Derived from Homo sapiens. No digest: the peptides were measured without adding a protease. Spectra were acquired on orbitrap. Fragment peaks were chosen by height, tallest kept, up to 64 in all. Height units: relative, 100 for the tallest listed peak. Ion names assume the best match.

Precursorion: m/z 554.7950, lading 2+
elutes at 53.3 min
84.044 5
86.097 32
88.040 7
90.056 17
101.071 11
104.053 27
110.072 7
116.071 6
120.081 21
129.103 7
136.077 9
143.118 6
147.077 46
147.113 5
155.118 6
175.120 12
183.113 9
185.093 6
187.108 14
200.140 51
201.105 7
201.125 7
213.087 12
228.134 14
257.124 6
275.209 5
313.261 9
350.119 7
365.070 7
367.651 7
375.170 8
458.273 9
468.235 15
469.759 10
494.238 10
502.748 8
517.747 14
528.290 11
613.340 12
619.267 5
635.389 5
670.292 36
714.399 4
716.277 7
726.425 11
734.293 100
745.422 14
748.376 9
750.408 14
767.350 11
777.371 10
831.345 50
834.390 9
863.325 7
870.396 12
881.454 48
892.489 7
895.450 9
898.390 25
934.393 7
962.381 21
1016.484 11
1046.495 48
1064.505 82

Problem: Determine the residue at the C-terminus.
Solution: K (lysine).

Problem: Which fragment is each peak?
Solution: 147.11 (y1 +K) | 275.21 (y2 +K) | 635.39 (y5 +FNV) | 750.41 (y6 +D) | 881.45 (y7 +M) | 228.13 (b2 +NI) | 834.39 (b7) | 129.10 (y1-H2O) | 200.14 (a2) | 86.10 (immonium L/I) | 88.04 (immonium D) | 104.05 (immonium M) | 120.08 (immonium F)

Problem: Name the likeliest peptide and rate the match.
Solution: NIMDFNVKK 98%

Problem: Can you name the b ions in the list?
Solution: b2 and b7.

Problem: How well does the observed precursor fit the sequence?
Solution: Error in ppm: +0.7 (calculated m/z 554.7946).